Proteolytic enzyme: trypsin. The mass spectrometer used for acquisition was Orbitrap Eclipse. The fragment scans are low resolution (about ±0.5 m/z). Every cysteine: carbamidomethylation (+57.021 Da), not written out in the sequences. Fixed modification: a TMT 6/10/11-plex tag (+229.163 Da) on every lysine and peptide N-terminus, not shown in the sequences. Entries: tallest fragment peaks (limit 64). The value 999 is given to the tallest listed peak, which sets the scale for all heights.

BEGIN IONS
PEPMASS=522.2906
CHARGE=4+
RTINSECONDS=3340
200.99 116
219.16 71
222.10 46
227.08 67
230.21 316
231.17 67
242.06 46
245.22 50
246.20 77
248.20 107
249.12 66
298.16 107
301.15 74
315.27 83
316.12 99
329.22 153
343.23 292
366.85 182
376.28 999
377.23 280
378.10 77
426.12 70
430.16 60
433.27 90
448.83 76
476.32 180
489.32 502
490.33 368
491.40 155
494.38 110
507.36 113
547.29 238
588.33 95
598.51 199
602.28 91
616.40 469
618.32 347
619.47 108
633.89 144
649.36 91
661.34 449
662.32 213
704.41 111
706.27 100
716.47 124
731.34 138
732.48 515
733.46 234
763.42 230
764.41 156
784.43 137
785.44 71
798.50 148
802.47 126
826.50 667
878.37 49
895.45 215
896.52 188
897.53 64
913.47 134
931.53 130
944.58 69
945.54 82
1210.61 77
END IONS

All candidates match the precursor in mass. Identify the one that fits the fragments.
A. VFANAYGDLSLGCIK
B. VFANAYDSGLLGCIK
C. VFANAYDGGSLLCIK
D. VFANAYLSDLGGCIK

Best fit: D

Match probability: 99%
Peak identities: 376.28 = y1 +K, 489.32 = y2 +I, 245.22 = y2++, 649.36 = y3 +C, 706.27 = y4 +G, 763.42 = y5 +G, 329.22 = b1 +V, 476.32 = b2 +F, 547.29 = b3 +A, 661.34 = b4 +N, 732.48 = b5 +A, 366.85 = b5++, 895.45 = b6 +Y, 1210.61 = b9 +LSD, 878.37 = b6-NH3, 301.15 = a1, 704.41 = a5 or y11-H2O++, 377.23 = y1 isotope, 733.46 = b5 isotope